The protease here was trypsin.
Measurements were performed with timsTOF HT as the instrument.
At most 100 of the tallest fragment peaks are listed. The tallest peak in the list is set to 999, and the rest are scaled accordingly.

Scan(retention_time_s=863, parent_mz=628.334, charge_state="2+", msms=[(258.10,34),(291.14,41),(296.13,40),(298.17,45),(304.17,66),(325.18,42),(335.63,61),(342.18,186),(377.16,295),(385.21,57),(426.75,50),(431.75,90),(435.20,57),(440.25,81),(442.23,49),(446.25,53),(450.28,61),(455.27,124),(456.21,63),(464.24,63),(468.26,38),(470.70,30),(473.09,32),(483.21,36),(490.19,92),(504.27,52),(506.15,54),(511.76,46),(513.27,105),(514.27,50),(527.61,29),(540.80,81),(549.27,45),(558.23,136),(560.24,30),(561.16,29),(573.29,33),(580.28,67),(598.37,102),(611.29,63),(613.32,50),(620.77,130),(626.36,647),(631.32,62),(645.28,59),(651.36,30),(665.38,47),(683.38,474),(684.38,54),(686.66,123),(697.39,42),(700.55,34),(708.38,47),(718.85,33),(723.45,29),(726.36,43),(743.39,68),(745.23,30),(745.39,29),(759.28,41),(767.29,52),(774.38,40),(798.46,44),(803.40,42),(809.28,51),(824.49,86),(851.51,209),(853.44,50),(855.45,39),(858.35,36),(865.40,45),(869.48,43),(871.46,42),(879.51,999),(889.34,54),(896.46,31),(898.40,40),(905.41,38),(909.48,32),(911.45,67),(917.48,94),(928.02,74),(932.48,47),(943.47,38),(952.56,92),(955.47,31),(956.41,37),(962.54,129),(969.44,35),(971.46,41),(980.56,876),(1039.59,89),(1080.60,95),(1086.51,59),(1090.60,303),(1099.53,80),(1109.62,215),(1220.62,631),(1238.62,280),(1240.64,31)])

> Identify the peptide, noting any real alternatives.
{"VREQLGPVTQE": 0.99}

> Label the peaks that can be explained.
879.51 [b8], 980.56 [b9], 626.36 [b5], 683.38 [b6], 1090.60 [b10-H2O], 851.51 [a8], 962.54 [b9-H2O], 513.27 [b4], 598.37 [a5], 952.56 [a9], 431.75 [b8-NH3 2+], 440.25 [b8 2+], 743.39 [y7], 385.21 [b3], 853.44 [y8-H2O], 665.38 [b6-H2O], 298.17 [PVT internal], 726.36 [y7-NH3], 871.46 [y8], 573.29 [y5]

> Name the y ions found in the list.
y5, y7 and y8.

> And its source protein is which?
Apolipoprotein A-I (APOA1, P18648), residues 83 to 93 (other genes whose proteins hold it: 4).